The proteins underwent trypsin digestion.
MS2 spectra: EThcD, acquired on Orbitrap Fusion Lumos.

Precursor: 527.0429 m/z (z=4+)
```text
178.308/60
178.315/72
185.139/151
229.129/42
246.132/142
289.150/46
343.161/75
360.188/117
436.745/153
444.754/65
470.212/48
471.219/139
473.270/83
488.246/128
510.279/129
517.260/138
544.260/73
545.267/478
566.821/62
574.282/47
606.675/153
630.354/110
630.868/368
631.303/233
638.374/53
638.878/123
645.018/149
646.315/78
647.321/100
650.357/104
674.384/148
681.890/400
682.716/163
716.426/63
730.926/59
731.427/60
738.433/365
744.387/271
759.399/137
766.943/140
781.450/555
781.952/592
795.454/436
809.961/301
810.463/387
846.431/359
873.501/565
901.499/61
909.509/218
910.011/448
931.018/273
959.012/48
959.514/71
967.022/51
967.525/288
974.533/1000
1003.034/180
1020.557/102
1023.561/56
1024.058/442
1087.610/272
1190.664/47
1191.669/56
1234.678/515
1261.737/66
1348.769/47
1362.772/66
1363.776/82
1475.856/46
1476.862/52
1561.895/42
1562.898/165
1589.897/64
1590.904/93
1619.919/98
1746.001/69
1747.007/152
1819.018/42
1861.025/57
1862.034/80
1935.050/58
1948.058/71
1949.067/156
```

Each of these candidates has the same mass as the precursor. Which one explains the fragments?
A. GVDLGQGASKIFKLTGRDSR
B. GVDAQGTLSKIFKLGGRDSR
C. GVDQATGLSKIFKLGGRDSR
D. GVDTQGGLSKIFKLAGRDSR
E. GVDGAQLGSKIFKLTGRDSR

It's B: GVDAQGTLSKIFKLGGRDSR. Matched b, y, c and z fragment ions: 21 for A, 49 for B, 44 for C, 21 for D and 24 for E.

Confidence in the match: 0.99
Peak assignments: 246.132: z2, 289.150: c3, 343.161: b4, 360.188: c4, 436.745: z8++, 444.754: y8++, 471.219: b5, 488.246: c5, 510.279: z9++, 517.260: z4, 544.260: c6-H, 545.267: c6, 566.821: z10++, 574.282: z5, 606.675: z17+++, 630.868: z11++, 631.303: z6, 638.878: y11++, 645.018: z18+++, 646.315: c7, 647.321: y6, 650.357: y18+++, 674.384: z12++, 681.890: c13++, 730.926: z13++, 731.427: z13++ isotope, 738.433: c14++, 744.387: z7, 759.399: c8, 766.943: c15++, 781.450: z14++, 781.952: z14++ isotope, 795.454: c16++, 809.961: z15++, 810.463: z15++ isotope, 846.431: c9, 873.501: c17++, 909.509: z17++, 910.011: z17++ isotope, 931.018: c18++, 967.022: z18++, 974.533: c10, 1020.557: z9+H, 1087.610: c11, 1234.678: c12, 1261.737: z11+H, 1348.769: z12+H, 1362.772: c13, 1363.776: y12, 1475.856: c14, 1476.862: y13, 1561.895: z14, 1562.898: z14+H, 1589.897: c16, 1590.904: c16 isotope, 1619.919: z15+H, 1746.001: c17, 1819.018: z17+H, 1861.025: c18, 1862.034: c18 isotope, 1948.058: c19, 1949.067: y18